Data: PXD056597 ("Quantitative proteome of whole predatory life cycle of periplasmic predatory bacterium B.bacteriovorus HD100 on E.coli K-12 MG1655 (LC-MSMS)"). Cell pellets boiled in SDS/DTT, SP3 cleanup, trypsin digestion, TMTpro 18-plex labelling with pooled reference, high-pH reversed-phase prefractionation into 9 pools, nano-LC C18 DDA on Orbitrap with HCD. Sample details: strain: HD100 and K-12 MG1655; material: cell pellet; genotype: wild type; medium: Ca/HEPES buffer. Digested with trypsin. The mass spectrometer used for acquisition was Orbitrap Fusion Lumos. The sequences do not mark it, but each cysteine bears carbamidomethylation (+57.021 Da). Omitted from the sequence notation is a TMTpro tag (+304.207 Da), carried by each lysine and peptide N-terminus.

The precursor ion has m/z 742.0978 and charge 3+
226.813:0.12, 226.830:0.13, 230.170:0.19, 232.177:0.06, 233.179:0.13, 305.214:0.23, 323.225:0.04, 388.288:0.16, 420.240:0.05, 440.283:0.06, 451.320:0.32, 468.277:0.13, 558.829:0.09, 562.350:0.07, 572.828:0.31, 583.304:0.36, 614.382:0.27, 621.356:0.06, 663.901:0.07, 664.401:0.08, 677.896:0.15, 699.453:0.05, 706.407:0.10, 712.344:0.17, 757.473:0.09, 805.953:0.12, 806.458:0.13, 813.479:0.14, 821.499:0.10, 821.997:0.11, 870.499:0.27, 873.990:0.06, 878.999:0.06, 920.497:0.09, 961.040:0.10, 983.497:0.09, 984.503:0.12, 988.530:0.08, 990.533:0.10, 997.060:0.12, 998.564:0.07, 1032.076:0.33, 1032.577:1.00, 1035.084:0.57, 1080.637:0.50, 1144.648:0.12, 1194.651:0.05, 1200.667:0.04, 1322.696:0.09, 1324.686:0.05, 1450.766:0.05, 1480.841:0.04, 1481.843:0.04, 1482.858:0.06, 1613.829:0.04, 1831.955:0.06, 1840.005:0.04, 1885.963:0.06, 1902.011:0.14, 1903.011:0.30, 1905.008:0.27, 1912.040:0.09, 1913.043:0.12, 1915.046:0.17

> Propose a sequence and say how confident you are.
#1 YDEKPLGAQYK | 0.99

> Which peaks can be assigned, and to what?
[(305.214, "intact tag"), (440.283, "a1"), (451.320, "y1"), (468.277, "b1"), (572.828, "b4++"), (583.304, "b2"), (614.382, "y2"), (621.356, "b5++"), (677.896, "b6++"), (706.407, "b7++"), (712.344, "b3"), (805.953, "b9++"), (806.458, "b9++ isotope"), (813.479, "y4"), (821.499, "y9++"), (821.997, "y9++ isotope"), (870.499, "y5"), (878.999, "y10++"), (1080.637, "y7"), (1144.648, "b4")]